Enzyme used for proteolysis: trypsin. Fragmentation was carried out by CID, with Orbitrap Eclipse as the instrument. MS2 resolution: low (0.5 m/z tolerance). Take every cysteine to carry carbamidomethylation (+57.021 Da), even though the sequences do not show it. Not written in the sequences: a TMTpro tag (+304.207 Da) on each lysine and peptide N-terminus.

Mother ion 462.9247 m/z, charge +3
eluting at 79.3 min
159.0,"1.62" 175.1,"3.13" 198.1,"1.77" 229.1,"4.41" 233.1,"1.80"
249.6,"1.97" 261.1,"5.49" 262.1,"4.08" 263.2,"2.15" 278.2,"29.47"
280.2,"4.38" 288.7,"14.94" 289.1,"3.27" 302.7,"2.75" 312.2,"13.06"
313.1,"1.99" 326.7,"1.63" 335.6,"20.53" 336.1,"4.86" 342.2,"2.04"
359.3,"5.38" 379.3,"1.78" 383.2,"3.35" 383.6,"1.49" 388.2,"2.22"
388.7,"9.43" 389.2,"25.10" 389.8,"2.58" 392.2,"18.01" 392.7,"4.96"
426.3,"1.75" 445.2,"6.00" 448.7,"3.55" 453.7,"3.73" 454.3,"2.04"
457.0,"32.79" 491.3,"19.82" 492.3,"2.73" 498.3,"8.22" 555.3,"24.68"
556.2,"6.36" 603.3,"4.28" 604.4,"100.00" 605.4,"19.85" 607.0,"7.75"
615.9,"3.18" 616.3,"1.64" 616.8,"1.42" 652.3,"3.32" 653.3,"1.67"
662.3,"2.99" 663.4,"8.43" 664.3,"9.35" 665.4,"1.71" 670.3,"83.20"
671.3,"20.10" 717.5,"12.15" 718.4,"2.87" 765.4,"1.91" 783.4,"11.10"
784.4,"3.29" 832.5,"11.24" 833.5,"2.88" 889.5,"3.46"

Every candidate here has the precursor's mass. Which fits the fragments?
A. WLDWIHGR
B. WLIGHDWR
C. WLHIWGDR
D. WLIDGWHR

D, which is WLIDGWHR.

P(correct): 0.99
Annotated peaks:
* 175.1 = y(1)
* 278.2 = y(4) 2+
* 312.2 = y(2)
* 335.6 = y(5) 2+
* 392.2 = y(6) 2+
* 448.7 = y(7) 2+
* 457.0 = precursor-H2O 3+
* 491.3 = b(1)
* 492.3 = b(1) isotope
* 498.3 = y(3)
* 555.3 = y(4)
* 556.2 = y(4) isotope
* 604.4 = b(2)
* 605.4 = b(2) isotope
* 607.0 = b(7) 2+
* 652.3 = y(5)-H2O
* 653.3 = y(5)-H2O isotope
* 670.3 = y(5)
* 671.3 = y(5) isotope
* 717.5 = b(3)
* 718.4 = b(3) isotope
* 783.4 = y(6)
* 784.4 = y(6) isotope
* 832.5 = b(4)
* 833.5 = b(4) isotope
* 889.5 = b(5)